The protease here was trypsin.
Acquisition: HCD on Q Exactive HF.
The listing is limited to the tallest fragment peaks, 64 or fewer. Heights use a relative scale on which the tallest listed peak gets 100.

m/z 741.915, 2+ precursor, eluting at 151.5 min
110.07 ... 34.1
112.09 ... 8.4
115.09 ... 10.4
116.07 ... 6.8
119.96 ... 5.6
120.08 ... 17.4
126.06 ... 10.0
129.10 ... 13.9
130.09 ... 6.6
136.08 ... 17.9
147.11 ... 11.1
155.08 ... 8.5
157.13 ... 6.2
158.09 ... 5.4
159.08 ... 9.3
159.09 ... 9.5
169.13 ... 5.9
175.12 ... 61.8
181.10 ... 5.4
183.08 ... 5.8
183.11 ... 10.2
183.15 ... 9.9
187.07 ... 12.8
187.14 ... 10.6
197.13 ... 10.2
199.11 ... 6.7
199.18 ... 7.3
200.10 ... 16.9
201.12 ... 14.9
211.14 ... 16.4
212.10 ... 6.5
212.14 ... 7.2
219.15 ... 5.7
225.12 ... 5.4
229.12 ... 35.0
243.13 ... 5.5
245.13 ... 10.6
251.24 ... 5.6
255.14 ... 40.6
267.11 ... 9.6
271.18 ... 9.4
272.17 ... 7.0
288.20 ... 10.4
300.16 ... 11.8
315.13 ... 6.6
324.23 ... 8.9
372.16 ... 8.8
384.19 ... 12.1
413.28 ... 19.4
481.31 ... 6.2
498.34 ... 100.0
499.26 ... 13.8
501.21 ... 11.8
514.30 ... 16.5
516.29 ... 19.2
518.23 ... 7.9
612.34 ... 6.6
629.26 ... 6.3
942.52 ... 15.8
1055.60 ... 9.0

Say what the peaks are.
y1 175.12, y2 288.20, y4 498.34, y8 942.52, y9 1055.60, b2 229.12, b3 300.16, y1-NH3 158.09, y2-NH3 271.18, y4-NH3 481.31, a2 201.12, internal DAQ 315.13, internal PLL 324.23, imm(R-NH3) 112.09

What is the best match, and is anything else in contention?
LDAQLSELDPLLR
Confidence: 99%

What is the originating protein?
IC97/Casc1 N-terminal domain-containing protein (CHLRE_14g631200v5, A0A2K3CYR5), residues 70 to 82; the same sequence is also encoded elsewhere (other genes: 1).

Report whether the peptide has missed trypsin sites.
No missed cleavages.

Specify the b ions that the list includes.
b2 and b3.

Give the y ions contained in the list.
y1, y2, y4, y8 and y9.